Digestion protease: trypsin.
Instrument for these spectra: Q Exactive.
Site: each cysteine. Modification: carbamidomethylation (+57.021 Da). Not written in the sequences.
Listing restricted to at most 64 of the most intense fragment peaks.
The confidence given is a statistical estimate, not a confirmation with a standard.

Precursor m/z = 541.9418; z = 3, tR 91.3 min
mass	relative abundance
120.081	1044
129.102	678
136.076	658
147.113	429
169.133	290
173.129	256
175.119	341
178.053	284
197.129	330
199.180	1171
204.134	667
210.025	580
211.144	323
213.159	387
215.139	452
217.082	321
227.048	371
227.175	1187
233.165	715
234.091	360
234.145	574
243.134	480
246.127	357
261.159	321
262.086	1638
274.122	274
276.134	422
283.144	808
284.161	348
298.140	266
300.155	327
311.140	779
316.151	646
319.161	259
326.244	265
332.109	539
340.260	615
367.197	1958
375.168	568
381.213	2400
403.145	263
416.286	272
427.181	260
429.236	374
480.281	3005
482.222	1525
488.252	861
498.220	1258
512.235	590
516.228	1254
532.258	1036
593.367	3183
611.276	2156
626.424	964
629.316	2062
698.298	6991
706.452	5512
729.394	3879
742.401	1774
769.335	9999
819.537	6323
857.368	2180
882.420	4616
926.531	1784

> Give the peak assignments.
147.11 -> y1 +K | 204.13 -> y2 +G | 367.20 -> y3 +Y | 482.22 -> y4 +D | 611.28 -> y5 +E | 698.30 -> y6 +S | 769.34 -> y7 +A | 882.42 -> y8 +L | 429.24 -> b4 | 629.32 -> b6 +EA | 742.40 -> b7 +L | 926.53 -> b9 +LA | 129.10 -> y1-H2O | 173.13 -> a2 | 199.18 -> int LL-CO | 217.08 -> int SE | 227.18 -> int LL | 298.14 -> int SEV-H2O | 300.16 -> int VEA | 316.15 -> int SEV | 332.11 -> int SED | 403.15 -> int ASED | 136.08 -> immonium Y

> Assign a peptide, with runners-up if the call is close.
{"LSEVEALLASEDYGK": "99%"}